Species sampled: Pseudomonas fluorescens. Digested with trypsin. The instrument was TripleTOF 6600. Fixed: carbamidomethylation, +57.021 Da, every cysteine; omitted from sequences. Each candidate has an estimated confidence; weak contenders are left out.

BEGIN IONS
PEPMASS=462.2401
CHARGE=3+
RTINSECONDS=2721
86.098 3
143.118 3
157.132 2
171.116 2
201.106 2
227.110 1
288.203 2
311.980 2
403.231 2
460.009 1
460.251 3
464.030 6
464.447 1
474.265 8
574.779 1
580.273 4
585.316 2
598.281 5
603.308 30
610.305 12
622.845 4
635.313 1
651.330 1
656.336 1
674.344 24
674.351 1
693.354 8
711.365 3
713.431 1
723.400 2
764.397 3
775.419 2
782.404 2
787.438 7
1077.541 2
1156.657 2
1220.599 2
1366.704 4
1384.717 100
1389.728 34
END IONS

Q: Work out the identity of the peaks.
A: y2 (288.203); y3 (403.231); y4 (474.265); y5 (603.308); y6 (674.344); y7 (787.438); b5 (598.281); b6 (711.365); b7 (782.404); y6-H2O (656.336); b5-H2O (580.273); b6-H2O (693.354); b7-H2O (764.397); imm(L/I) (86.098)

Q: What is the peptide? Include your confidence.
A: EKNPELAEADLR, 99%

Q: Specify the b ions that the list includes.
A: b5, b6 and b7.

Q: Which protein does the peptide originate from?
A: Arginine--tRNA ligase (argS, C3KAH3), residues 409 to 420.

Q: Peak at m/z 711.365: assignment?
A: The m/z 711.365 peak is b6, meaning the first 6 residues (EKNPEL), charge 1+.